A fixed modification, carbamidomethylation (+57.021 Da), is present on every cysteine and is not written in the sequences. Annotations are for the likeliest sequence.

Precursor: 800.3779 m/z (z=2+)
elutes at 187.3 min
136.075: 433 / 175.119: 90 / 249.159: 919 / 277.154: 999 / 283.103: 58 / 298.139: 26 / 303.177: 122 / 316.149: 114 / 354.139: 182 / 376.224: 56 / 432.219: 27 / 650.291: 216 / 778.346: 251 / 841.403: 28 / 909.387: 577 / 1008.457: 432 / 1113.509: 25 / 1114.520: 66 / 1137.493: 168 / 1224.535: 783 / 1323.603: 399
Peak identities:
175.119,y(1)+
303.177,y(2)+
432.219,y(3)+
650.291,y(5)+
778.346,y(6)+
909.387,y(7)+
1008.457,y(8)+
1137.493,y(9)+
1224.535,y(10)+
1323.603,y(11)+
277.154,b(2)+
376.224,b(3)+
249.159,a(2)+
298.139,VSE-H2O internal
316.149,VSE internal
136.075,immonium Y
Possible identities:
1) YLVSEVMQSMEQR (0.99)
Chemical formula: C67H110N18O23S2
Matched intensity: 94%
Backbone bonds with an ion: 10 of 12
Measured neutral mass: 1598.741 Da

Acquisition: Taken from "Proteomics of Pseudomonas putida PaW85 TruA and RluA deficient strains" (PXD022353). Organism: Pseudomonas putida KT2440. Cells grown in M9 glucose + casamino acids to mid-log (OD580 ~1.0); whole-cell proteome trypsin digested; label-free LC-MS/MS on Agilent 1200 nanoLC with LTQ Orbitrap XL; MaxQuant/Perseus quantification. The sample: strain: PaW85 (KT2440 isogenic); material: whole cells; genotype: rluA deletion; medium: M9 glucose + casamino acids; time: mid-log phase. For digestion, trypsin was used. Instrument | LTQ Orbitrap XL.